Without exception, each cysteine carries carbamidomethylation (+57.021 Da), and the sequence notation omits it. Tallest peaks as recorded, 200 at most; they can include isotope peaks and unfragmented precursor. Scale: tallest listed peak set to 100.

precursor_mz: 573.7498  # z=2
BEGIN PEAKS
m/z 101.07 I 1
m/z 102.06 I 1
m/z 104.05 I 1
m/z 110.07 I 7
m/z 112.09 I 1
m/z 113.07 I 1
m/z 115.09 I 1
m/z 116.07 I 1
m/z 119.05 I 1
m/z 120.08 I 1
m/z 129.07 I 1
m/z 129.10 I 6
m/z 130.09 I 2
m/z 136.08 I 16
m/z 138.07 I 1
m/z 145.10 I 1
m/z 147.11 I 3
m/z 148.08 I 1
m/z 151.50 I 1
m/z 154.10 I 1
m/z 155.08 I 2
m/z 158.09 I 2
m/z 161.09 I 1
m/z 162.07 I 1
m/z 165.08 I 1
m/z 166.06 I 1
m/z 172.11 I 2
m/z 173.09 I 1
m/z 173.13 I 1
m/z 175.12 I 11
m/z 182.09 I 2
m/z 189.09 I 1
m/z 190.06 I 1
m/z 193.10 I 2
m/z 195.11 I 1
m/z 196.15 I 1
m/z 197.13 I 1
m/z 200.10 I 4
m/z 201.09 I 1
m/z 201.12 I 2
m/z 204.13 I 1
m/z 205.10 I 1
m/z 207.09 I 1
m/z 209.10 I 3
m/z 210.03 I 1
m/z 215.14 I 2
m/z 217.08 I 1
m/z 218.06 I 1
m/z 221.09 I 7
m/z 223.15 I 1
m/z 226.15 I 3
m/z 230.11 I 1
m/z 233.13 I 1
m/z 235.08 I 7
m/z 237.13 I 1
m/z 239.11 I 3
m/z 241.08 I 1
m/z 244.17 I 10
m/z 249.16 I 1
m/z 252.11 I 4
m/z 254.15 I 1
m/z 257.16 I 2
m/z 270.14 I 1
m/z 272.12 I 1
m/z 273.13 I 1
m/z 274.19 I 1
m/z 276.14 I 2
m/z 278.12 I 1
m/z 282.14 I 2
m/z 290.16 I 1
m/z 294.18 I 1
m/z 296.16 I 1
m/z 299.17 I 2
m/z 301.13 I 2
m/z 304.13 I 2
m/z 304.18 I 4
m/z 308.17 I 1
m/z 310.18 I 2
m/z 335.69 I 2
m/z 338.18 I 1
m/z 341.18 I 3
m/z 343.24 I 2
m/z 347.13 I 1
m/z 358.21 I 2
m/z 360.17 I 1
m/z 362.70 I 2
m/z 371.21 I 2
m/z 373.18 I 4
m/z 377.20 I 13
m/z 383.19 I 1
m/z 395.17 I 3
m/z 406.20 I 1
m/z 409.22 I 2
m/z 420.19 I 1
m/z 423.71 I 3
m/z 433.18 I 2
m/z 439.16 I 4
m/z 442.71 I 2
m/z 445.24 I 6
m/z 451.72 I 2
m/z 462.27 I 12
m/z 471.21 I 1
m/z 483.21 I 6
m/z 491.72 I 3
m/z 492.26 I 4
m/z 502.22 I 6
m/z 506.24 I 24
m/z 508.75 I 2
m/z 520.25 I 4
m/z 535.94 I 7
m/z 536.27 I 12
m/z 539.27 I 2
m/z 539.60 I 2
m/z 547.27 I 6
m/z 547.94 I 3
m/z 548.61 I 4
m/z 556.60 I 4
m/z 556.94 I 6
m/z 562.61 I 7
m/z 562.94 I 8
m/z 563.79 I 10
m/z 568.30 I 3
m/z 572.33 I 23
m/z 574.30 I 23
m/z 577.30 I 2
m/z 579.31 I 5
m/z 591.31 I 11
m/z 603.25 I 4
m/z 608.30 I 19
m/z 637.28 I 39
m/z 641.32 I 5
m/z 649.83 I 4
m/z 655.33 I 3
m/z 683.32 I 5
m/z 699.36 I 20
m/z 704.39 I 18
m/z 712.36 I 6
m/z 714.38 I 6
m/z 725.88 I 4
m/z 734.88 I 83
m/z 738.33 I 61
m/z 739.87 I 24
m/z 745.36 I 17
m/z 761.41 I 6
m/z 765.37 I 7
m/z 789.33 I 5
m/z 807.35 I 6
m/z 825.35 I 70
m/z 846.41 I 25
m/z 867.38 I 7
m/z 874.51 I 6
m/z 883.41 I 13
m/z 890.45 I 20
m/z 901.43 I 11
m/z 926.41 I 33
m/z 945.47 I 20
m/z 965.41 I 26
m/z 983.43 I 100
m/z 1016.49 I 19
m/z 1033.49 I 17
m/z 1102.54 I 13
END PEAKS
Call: YGTSTMEAMR
Match probability: 0.99
Formula: C46H75N13O17S2
Monoisotopic mass: 1145.4845 Da
Error: +0.5 ppm
Share of listed intensity explained: 37%
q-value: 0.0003
Precursor neutral mass: 1145.485 Da
Residues the ladder does not order: A8-M9
What each peak is: 175.12 is y1, 377.20 is y3, 506.24 is y4, 637.28 is y5, 738.33 is y6, 825.35 is y7, 926.41 is y8, 983.43 is y9, 221.09 is b2, 158.09 is y1-NH3, 360.17 is y3-NH3, 807.35 is y7-H2O, 965.41 is y9-H2O, 483.21 is y9-H2O(2+), 304.13 is b3-H2O, 193.10 is a2, 161.09 is int. TS-CO, 173.09 is int. EA-CO, 189.09 is int. TS, 201.09 is int. EA, 433.18 is int. TMEA, 102.06 is immonium E, 104.05 is immonium M, 112.09 is immonium R-NH3, 136.08 is immonium Y

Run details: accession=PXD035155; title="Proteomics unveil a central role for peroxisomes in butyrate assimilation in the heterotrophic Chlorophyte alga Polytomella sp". Sample source (organism): Polytomella sp. SAG 198.80. Digestion was done with trypsin. Which instrument? Q Exactive HF.